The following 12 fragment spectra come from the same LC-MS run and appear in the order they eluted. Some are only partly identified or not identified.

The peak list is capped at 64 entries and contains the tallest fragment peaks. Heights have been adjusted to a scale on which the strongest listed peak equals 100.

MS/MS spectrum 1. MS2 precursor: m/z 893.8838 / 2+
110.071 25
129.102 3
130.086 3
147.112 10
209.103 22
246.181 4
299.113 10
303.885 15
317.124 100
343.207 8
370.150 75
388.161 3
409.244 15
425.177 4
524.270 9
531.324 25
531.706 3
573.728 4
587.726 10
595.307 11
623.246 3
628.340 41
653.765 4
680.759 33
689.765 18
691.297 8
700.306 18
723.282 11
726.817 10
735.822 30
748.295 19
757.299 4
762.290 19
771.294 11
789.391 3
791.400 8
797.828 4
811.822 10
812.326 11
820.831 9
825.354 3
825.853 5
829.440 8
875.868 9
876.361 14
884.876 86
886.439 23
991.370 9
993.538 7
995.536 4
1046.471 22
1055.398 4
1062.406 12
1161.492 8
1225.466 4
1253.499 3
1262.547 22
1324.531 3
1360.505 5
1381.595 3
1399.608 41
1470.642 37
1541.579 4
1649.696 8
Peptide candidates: none found
Precursor neutral mass: 1785.753 Da

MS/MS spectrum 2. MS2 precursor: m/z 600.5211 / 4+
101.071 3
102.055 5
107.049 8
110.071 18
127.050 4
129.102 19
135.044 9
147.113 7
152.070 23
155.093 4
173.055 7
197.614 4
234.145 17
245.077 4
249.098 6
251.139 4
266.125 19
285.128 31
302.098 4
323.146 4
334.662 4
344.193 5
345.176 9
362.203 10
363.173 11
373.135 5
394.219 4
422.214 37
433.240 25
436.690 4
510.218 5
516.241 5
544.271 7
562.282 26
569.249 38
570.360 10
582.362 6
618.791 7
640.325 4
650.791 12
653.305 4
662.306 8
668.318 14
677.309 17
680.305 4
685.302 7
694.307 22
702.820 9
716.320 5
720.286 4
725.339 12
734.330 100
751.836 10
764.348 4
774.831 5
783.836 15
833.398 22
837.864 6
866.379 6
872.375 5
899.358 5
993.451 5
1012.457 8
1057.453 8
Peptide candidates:
  HQGVM[Oxidation]VGM[Dioxidation]GQKDSYVGDEAQSK | 75%
Precursor neutral mass: 2398.055 Da
Annotation: [(147.113, "y1+"), (234.145, "y2+"), (362.203, "y3+"), (433.240, "y4+"), (562.282, "y5+"), (677.309, "y6+"), (734.330, "y7+"), (833.398, "y8+"), (837.864, "y15++"), (866.379, "y16++"), (266.125, "b2+"), (323.146, "b3+"), (422.214, "b4+"), (569.249, "b5+"), (285.128, "b5++"), (668.318, "b6+"), (334.662, "b6++"), (725.339, "b7+"), (363.173, "b7++"), (783.836, "b14++"), (129.102, "y1-H2O+"), (344.193, "y3-H2O+"), (345.176, "y3-NH3+"), (544.271, "y5-H2O+"), (716.320, "y7-H2O+"), (249.098, "b2-NH3+"), (774.831, "b14-H2O++"), (394.219, "a4+"), (640.325, "a6+"), (173.055, "int(GD)"), (245.077, "int(DE)"), (302.098, "int(GDE)"), (373.135, "int(GDEA)"), (101.071, "immonium Q"), (102.055, "immonium E"), (110.071, "immonium H")]

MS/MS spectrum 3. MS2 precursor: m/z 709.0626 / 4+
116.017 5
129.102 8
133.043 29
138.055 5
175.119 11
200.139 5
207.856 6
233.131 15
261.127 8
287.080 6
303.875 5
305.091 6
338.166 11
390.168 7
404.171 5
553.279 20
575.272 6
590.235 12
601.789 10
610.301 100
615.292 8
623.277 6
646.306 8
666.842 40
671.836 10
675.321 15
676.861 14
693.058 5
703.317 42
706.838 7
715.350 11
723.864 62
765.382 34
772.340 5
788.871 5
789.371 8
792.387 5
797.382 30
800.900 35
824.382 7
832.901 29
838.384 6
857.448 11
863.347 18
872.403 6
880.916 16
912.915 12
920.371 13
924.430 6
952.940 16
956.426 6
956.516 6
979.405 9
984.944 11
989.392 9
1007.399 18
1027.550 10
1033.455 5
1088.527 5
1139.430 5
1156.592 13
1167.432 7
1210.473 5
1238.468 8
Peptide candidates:
  SC[Carbamidomethyl]REGIC[Carbamidomethyl]GSC[Carbamidomethyl]AM[Oxidation]NINGGNTLAC[Carbamidomethyl]TRR at M+2 | 99%
Modifications: carbamidomethylation on C2, carbamidomethylation on C7, carbamidomethylation on C10, oxidation on M12 and carbamidomethylation on C22
Explained intensity: 78%
Taxon: Homo sapiens
Precursor neutral mass: 2832.221 Da (M+2 peak)
Annotation: [(175.119, "y1+"), (553.279, "y10++"), (610.301, "y11++"), (666.842, "y12++"), (723.864, "y13++"), (797.382, "y14++"), (832.901, "y15++"), (912.915, "y16++"), (956.426, "y17++"), (984.944, "y18++"), (404.171, "b3+"), (590.235, "b5+"), (703.317, "b6+"), (863.347, "b7+"), (920.371, "b8+"), (1007.399, "b9+"), (1167.432, "b10+"), (1238.468, "b11+"), (575.272, "y4-NH3+"), (646.306, "y5-NH3+"), (1088.527, "y10-NH3+"), (601.789, "y11-NH3++"), (715.350, "y13-NH3++"), (765.382, "y14-CH4SO++"), (788.871, "y14-NH3++"), (800.900, "y15-CH4SO++"), (824.382, "y15-NH3++"), (880.916, "y16-CH4SO++"), (924.430, "y17-CH4SO++"), (952.940, "y18-CH4SO++"), (989.392, "b9-H2O+"), (675.321, "a6+"), (979.405, "a9+"), (1139.430, "a10+"), (1210.473, "a11+"), (287.080, "int(C[Carbamidomethyl]GS-H2O)"), (305.091, "int(C[Carbamidomethyl]GS)"), (133.043, "immonium C(cam)"), (789.371, "y14-NH3++ isotope")]

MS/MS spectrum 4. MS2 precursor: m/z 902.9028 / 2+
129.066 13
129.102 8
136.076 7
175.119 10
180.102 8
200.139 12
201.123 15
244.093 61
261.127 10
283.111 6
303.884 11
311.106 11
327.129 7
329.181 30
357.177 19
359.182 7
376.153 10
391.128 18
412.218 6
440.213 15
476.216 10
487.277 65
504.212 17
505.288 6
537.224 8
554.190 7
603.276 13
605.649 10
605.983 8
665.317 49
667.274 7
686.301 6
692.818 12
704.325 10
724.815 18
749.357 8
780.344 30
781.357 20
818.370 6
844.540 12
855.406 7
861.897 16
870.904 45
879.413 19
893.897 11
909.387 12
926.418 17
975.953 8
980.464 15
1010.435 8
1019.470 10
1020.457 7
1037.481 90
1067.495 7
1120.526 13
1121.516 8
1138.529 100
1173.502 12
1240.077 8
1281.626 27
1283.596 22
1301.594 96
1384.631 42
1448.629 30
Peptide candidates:
  GADIM[Oxidation]YTGTVDC[Carbamidomethyl]W[Oxidation]RK | 75%
Precursor neutral mass: 1803.791 Da
Annotation: [(505.288, "y3+"), (665.317, "y4+"), (780.344, "y5+"), (879.413, "y6+"), (980.464, "y7+"), (1037.481, "y8+"), (1138.529, "y9+"), (1301.594, "y10+"), (1448.629, "y11+"), (724.815, "y11++"), (781.357, "y12++"), (129.066, "b2+"), (244.093, "b3+"), (357.177, "b4+"), (504.212, "b5+"), (667.274, "b6+"), (129.102, "y1-H2O+"), (487.277, "y3-H2O+"), (1019.470, "y8-H2O+"), (1020.457, "y8-NH3+"), (1120.526, "y9-H2O+"), (1384.631, "y11-CH4SO+"), (692.818, "y11-CH4SO++"), (749.357, "y12-CH4SO++"), (440.213, "b5-CH4SO+"), (603.276, "b6-CH4SO+"), (704.325, "b7-CH4SO+"), (329.181, "a4+"), (476.216, "a5+"), (870.904, "precursor-CH4SO++"), (893.897, "precursor-H2O++"), (201.123, "int(TV)"), (261.127, "int(IM[Oxidation])"), (283.111, "int(M[Oxidation]Y-CO)"), (311.106, "int(M[Oxidation]Y)"), (359.182, "int(W[Oxidation]R)"), (376.153, "int(DIM[Oxidation])"), (136.076, "immonium Y")]

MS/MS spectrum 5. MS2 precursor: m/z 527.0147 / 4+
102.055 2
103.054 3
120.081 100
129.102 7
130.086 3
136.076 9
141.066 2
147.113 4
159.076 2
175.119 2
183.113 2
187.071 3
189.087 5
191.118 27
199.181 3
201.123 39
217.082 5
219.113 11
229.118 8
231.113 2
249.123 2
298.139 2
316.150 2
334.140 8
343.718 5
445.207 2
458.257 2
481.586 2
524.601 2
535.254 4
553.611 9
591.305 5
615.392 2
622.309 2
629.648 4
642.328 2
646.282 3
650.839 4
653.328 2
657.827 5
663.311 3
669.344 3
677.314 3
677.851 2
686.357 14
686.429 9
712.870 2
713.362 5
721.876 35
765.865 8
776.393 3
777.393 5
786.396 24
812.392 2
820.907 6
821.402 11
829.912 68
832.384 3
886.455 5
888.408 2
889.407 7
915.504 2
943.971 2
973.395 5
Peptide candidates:
  FADLSEAANRN[Deamidated]NDALRQAK | 55%
  FADLSEAAN[Deamidated]RNNDALRQAK | 40%
Taxon: Homo sapiens
Precursor neutral mass: 2104.030 Da
Annotation under the best match: [(147.113, "y1+"), (615.392, "y5+"), (686.429, "y6+"), (343.718, "y6++"), (915.504, "y8+"), (458.257, "y8++"), (650.839, "y11++"), (686.357, "y12++"), (721.876, "y13++"), (481.586, "y13+++"), (786.396, "y14++"), (524.601, "y14+++"), (829.912, "y15++"), (553.611, "y15+++"), (886.455, "y16++"), (591.305, "y16+++"), (943.971, "y17++"), (629.648, "y17+++"), (653.328, "y18+++"), (219.113, "b2+"), (334.140, "b3+"), (129.102, "y1-H2O+"), (130.086, "y1-NH3+"), (201.123, "y2-NH3+"), (642.328, "y11-NH3++"), (712.870, "y13-H2O++"), (713.362, "y13-NH3++"), (777.393, "y14-H2O++"), (820.907, "y15-H2O++"), (821.402, "y15-NH3++"), (191.118, "a2+"), (159.076, "int(AD-CO)"), (187.071, "int(AD)"), (189.087, "int(SE-CO)"), (217.082, "int(SE)"), (229.118, "int(DL)"), (298.139, "int(DLS-H2O)"), (316.150, "int(DLS)"), (102.055, "immonium E"), (120.081, "immonium F")]

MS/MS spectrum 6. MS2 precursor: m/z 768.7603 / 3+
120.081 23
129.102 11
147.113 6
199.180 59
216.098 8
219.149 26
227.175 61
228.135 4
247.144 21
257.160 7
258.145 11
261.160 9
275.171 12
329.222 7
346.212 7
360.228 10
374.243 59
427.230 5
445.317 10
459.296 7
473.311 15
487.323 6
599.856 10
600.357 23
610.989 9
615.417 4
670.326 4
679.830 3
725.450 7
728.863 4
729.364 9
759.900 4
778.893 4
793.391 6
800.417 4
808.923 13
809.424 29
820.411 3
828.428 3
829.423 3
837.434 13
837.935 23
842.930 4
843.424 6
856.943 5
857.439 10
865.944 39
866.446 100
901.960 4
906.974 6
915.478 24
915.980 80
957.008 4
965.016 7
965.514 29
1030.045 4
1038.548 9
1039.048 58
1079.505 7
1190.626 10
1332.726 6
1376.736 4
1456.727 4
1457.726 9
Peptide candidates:
  IIFVVGGPGSGKGTQC[Carbamidomethyl]EKIVQK at M+2 | 99%
Modifications: carbamidomethylation on C16
Explained intensity: 84%
Taxon: Homo sapiens
Precursor neutral mass: 2303.259 Da (M+2 peak)
Annotation: [(147.113, "y1+"), (275.171, "y2+"), (487.323, "y4+"), (615.417, "y5+"), (1190.626, "y10+"), (808.923, "y15++"), (837.434, "y16++"), (865.944, "y17++"), (915.478, "y18++"), (1038.548, "y20++"), (227.175, "b2+"), (374.243, "b3+"), (473.311, "b4+"), (965.016, "b19++"), (129.102, "y1-H2O+"), (257.160, "y2-H2O+"), (258.145, "y2-NH3+"), (800.417, "y15-NH3++"), (828.428, "y16-H2O++"), (856.943, "y17-H2O++"), (857.439, "y17-NH3++"), (906.974, "y18-NH3++"), (199.180, "a2+"), (445.317, "a4+"), (219.149, "int(FV-CO)"), (228.135, "int(VQ)"), (247.144, "int(FV)"), (261.160, "int(IF)"), (346.212, "int(FVV)"), (360.228, "int(IFV)"), (427.230, "int(PGSGK)"), (459.296, "int(IFVV)"), (120.081, "immonium F"), (809.424, "y15++ isotope"), (837.935, "y16++ isotope"), (866.446, "y17++ isotope"), (915.980, "y18++ isotope"), (965.514, "b19++ isotope"), (1039.048, "y20++ isotope")]

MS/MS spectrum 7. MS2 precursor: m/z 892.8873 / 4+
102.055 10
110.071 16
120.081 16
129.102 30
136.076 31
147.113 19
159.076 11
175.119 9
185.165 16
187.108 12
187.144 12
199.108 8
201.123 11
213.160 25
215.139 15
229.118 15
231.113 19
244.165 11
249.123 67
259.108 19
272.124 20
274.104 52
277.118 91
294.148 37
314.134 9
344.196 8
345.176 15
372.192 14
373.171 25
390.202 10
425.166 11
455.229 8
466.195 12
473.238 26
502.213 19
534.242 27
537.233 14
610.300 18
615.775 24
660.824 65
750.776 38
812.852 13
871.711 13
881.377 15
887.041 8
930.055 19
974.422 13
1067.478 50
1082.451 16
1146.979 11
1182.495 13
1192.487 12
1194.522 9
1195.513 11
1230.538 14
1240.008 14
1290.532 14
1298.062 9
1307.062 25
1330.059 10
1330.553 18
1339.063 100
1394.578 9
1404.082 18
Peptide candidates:
  EFITGDVEPTDAESEWHSENEEEEKLAGDM[Oxidation]K at M+1 | 99%
Modifications: oxidation on M30
Explained intensity: 62%
Taxon: Homo sapiens
Precursor neutral mass: 3567.520 Da (M+1 peak)
Annotation: [(147.113, "y1+"), (294.148, "y2+"), (466.195, "y4+"), (537.233, "y5+"), (812.852, "y14++"), (881.377, "y15++"), (974.422, "y16++"), (1082.451, "y18++"), (1146.979, "y19++"), (1182.495, "y20++"), (1240.008, "y21++"), (1290.532, "y22++"), (1339.063, "y23++"), (277.118, "b2+"), (390.202, "b3+"), (129.102, "y1-H2O+"), (345.176, "y3-CH4SO+"), (1307.062, "y23-CH4SO++"), (1330.059, "y23-H2O++"), (1330.553, "y23-NH3++"), (1394.578, "y24-H2O++"), (259.108, "b2-H2O+"), (372.192, "b3-H2O+"), (473.238, "b4-H2O+"), (102.055, "a1+"), (249.123, "a2+"), (159.076, "int(TG)"), (187.144, "int(IT-CO)"), (199.108, "int(PT)"), (201.123, "int(VE-CO)"), (215.139, "int(IT)"), (229.118, "int(VE)"), (272.124, "int(GDV)"), (274.104, "int(TGD)"), (314.134, "int(PTD)"), (373.171, "int(TGDV)"), (110.071, "immonium H"), (120.081, "immonium F")]

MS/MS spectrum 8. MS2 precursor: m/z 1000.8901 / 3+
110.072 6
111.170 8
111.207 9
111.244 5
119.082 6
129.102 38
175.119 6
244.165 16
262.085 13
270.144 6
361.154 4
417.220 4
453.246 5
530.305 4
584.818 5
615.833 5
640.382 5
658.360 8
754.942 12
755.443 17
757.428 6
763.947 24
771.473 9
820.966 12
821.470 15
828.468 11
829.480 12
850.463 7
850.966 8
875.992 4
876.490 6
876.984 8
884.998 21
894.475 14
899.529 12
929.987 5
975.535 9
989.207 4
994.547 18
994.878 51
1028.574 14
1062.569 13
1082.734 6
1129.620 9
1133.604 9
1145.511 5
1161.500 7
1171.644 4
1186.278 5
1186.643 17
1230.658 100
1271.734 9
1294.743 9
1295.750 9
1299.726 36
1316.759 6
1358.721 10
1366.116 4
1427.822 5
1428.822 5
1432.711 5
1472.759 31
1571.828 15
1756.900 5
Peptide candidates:
  RLTVTSLQETGLKVNQPASFAVQLNGAR at M+2 | 99%
Modifications: none
Explained intensity: 72%
Taxon: Homo sapiens
Precursor neutral mass: 2999.648 Da (M+2 peak)
Annotation: [(175.119, "y1+"), (417.220, "y4+"), (530.305, "y5+"), (658.360, "y6+"), (757.428, "y7+"), (828.468, "y8+"), (975.535, "y9+"), (1062.569, "y10+"), (1133.604, "y11+"), (1230.658, "y12+"), (615.833, "y12++"), (1358.721, "y13+"), (1472.759, "y14+"), (1571.828, "y15+"), (850.463, "y16++"), (771.473, "b7+"), (899.529, "b8+"), (1028.574, "b9+"), (1129.620, "b10+"), (1186.643, "b11+"), (1299.726, "b12+"), (1427.822, "b13+"), (763.947, "b14++"), (820.966, "b15++"), (884.998, "b16++"), (640.382, "b6-H2O+"), (584.818, "b11-H2O++"), (754.942, "b14-H2O++"), (875.992, "b16-H2O++"), (876.490, "b16-NH3++"), (1271.734, "a12+"), (994.547, "precursor-NH3+++"), (755.443, "b14-H2O++ isotope"), (821.470, "b15++ isotope"), (850.966, "y16++ isotope"), (876.984, "b16-NH3++ isotope"), (994.878, "precursor-NH3+++ isotope"), (1428.822, "b13+ isotope")]

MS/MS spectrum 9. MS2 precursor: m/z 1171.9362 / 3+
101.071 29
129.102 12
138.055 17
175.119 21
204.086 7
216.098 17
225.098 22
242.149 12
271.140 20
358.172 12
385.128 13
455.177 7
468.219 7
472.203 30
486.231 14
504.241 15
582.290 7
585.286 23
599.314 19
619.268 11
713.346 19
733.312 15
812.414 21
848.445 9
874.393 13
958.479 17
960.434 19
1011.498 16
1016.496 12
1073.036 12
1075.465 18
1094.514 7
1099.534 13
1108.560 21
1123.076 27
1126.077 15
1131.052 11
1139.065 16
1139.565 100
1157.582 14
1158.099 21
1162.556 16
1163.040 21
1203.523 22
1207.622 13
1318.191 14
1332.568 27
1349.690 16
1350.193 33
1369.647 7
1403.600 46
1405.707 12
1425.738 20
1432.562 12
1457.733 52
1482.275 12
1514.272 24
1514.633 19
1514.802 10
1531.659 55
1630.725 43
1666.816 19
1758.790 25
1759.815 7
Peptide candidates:
  AAQSQLSQGDLVVAIDGVN[Deamidated]TDTM[Oxidation]THLEAQNKIK at M+1 | 30%
  AAQSQLSQGDLVVAIDGVNTDTM[Oxidation]THLEAQN[Deamidated]KIK at M+1 | 30%
  AAQSQLSQGDLVVAIDGVNTDTM[Oxidation]THLEAQNKIK at M+2 | 20%
  AAQSQLSQGDLVVAIDGVNTDTM[Oxidation]THLEAQ[Deamidated]NKIK at M+1 | 10%
Taxon: Homo sapiens
Precursor neutral mass: 3512.787 Da (M+1 peak)
Annotation under the best match: [(1016.496, "y18++"), (1073.036, "y19++"), (1108.560, "y20++"), (1158.099, "y21++"), (1207.622, "y22++"), (1350.193, "y25++"), (1457.733, "y27++"), (1514.272, "y28++"), (271.140, "b3+"), (358.172, "b4+"), (486.231, "b5+"), (599.314, "b6+"), (1099.534, "b11+"), (129.102, "y1-H2O+"), (1318.191, "y25-CH4SO++"), (1405.707, "y26-NH3++"), (1425.738, "y27-CH4SO++"), (1482.275, "y28-CH4SO++"), (468.219, "b5-H2O+"), (582.290, "b6-NH3+"), (101.071, "immonium Q")]

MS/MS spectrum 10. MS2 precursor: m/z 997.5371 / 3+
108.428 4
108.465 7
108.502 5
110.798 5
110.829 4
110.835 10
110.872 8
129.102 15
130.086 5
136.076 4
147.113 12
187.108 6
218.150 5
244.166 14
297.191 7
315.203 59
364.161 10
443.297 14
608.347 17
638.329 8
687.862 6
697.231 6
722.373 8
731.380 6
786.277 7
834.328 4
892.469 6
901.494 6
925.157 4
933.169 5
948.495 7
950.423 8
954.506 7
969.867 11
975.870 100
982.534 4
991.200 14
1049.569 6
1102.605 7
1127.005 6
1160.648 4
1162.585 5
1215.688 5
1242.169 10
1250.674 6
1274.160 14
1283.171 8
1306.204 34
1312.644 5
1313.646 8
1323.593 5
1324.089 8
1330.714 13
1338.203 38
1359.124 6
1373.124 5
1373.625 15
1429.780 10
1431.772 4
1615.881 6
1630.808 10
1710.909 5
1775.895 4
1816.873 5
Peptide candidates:
  LTGM[Oxidation]AFRVPTANVSVVDLTC[Carbamidomethyl]RLEKPAK at M+1 | 99%
Modifications: oxidation on M4 and carbamidomethylation on C20
Explained intensity: 61%
Taxon: Homo sapiens
Precursor neutral mass: 2989.589 Da (M+1 peak)
Annotation: [(147.113, "y1+"), (218.150, "y2+"), (315.203, "y3+"), (443.297, "y4+"), (1102.605, "y9+"), (1215.688, "y10+"), (608.347, "y10++"), (1330.714, "y11+"), (1429.780, "y12+"), (1615.881, "y14+"), (1049.569, "y19++"), (892.469, "b8+"), (638.329, "b12++"), (687.862, "b13++"), (731.380, "b14++"), (1274.160, "b23++"), (1338.203, "b24++"), (129.102, "y1-H2O+"), (130.086, "y1-NH3+"), (297.191, "y3-H2O+"), (1242.169, "y22-NH3++"), (722.373, "b14-H2O++"), (1710.909, "b17-CH4SO+"), (244.166, "a3+"), (975.870, "precursor-CH4SO+++"), (991.200, "precursor-H2O+++"), (187.108, "int(VS)")]

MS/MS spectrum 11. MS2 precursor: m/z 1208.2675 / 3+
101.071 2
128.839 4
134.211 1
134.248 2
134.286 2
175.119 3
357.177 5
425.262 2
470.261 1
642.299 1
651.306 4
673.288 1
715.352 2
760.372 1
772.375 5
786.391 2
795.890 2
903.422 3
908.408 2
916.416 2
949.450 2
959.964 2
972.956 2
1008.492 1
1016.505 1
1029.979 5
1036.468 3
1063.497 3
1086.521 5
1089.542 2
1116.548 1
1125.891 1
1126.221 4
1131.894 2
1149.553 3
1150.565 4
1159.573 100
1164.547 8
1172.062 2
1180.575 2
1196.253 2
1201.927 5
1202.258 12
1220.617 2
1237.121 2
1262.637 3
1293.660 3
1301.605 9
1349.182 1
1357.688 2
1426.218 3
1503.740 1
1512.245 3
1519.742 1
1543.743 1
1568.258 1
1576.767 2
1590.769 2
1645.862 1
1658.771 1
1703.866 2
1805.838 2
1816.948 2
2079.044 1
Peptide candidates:
  IDQLEGDHQLIQEALIFDNKHTNYTMEHIR at M+1 | 99%
Modifications: none
Explained intensity: 49%
Taxon: Homo sapiens
Precursor neutral mass: 3621.781 Da (M+1 peak)
Annotation: [(175.119, "y1+"), (425.262, "y3+"), (786.391, "y6+"), (949.450, "y7+"), (1063.497, "y8+"), (1164.547, "y9+"), (1301.605, "y10+"), (651.306, "y10++"), (715.352, "y11++"), (1543.743, "y12+"), (772.375, "y12++"), (1658.771, "y13+"), (1805.838, "y14+"), (903.422, "y14++"), (959.964, "y15++"), (1016.505, "y16++"), (1116.548, "y18++"), (1180.575, "y19++"), (1237.121, "y20++"), (1293.660, "y21++"), (1357.688, "y22++"), (1426.218, "y23++"), (1512.245, "y25++"), (1576.767, "y26++"), (1131.894, "y28+++"), (357.177, "b3+"), (470.261, "b4+"), (908.408, "b8+"), (1036.468, "b9+"), (1149.553, "b10+"), (1262.637, "b11+"), (1519.742, "b13+"), (760.372, "b13++"), (1590.769, "b14+"), (795.890, "b14++"), (1703.866, "b15+"), (1816.948, "b16+"), (2079.044, "b18+"), (642.299, "y10-H2O++"), (1172.062, "y19-NH3++"), (1349.182, "y22-NH3++"), (1503.740, "y25-NH3++"), (1568.258, "y26-NH3++"), (1220.617, "b21-H2O++"), (1201.927, "precursor-H2O+++"), (1202.258, "precursor-NH3+++"), (101.071, "immonium Q"), (1150.565, "b10+ isotope")]

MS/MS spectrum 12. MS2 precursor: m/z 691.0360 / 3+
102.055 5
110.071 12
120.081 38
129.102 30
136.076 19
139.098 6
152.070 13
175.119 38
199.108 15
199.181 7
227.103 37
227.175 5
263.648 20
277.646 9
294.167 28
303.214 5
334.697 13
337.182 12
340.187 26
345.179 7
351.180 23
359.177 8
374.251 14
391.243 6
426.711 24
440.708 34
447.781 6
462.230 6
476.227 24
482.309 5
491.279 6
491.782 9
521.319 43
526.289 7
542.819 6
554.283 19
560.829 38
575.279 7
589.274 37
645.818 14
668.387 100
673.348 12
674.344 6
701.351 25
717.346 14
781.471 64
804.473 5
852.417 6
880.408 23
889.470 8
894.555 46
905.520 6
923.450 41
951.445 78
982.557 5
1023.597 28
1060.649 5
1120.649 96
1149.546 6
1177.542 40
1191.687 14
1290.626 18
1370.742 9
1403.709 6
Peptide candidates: unidentified
Precursor neutral mass: 2070.086 Da

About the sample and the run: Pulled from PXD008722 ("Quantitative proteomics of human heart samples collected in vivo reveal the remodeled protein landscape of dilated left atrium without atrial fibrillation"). Derived from Homo sapiens. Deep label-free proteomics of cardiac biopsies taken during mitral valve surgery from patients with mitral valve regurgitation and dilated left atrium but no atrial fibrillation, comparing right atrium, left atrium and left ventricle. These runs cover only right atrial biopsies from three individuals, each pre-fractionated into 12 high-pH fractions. Sample conditions: material: right atrium biopsy; clinical group: mitral valve regurgitation; fraction: 7. The digest was prepared with trypsin. MS2 spectra: HCD, acquired on Q Exactive.